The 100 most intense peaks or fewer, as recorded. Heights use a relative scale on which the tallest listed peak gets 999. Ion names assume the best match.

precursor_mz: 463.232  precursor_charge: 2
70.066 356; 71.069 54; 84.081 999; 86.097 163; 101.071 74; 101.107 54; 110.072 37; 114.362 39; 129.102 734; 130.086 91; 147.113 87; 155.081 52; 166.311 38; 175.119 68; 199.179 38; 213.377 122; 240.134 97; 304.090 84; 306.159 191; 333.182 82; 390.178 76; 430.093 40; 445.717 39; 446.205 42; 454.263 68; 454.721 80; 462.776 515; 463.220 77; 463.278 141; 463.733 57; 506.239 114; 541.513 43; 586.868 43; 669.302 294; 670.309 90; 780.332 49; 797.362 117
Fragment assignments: imm. K-NH3 84.081, imm. Q 101.071, a1 101.107, y1 175.119, b2-NH3 240.134, y2 306.159, y6-H2O++ 390.178, p-NH3++ 454.721, y4 506.239, y5 669.302, y5 isotope 670.309, y6-NH3 780.332, y6 797.362
ID: KQYAEMR (99%)
Modified residues: none; Formula: C39H64N12O12S; Calculated monoisotopic mass: 924.4487 Da; Observed mass: 924.449 Da

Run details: Source species: Maribacter sp. MAR_2009_72. For digestion, trypsin was used. Mass spectrometer: Q Exactive HF. Fragmentation method: HCD.